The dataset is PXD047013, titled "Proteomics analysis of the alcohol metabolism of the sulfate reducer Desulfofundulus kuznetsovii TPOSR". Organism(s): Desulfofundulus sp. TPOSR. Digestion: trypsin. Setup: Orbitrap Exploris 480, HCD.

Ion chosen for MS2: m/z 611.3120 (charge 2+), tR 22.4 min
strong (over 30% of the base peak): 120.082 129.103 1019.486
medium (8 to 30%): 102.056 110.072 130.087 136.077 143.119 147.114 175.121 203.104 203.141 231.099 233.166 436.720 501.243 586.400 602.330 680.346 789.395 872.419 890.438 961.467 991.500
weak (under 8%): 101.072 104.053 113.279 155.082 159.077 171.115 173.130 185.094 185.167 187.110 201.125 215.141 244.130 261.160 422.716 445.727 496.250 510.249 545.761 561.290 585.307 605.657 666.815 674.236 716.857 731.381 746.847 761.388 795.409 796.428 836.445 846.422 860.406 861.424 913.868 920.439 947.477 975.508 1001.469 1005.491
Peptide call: unassigned
Neutral mass: 1220.609 Da